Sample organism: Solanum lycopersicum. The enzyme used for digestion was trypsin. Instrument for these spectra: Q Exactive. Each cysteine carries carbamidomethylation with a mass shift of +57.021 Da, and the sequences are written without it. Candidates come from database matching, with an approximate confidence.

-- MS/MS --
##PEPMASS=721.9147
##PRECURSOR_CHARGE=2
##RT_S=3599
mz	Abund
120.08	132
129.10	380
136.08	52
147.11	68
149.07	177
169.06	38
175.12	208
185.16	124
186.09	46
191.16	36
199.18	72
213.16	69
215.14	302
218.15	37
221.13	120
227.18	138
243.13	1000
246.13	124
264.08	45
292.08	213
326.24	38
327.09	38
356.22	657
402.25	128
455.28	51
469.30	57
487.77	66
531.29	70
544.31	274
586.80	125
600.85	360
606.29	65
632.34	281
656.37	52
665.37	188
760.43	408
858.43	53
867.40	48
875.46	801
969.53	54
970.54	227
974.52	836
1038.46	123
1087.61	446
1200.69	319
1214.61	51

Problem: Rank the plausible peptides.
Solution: IELLVDKTENLR
Assignment confidence: almost certain, 99%
Other contenders: none

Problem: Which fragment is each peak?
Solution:
y1: 175.12
int(LV-CO): 185.16
int(LL-CO): 199.18
int(LV): 213.16
a2: 215.14
int(LL): 227.18
b2: 243.13
int(LLV): 326.24
b3: 356.22
y3: 402.25
int(ELLV): 455.28
b4: 469.30
y8++: 487.77
y4: 531.29
y9++: 544.31
y10++: 600.85
y5: 632.34
y11-H2O++: 656.37
y11++: 665.37
y6: 760.43
y7-NH3: 858.43
y7: 875.46
y8: 974.52
y9: 1087.61
y10: 1200.69

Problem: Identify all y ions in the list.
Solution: y1, y3, y4, y5, y6, y7, y8, y9, y10 and y11.

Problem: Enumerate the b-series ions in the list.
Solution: b2, b3 and b4.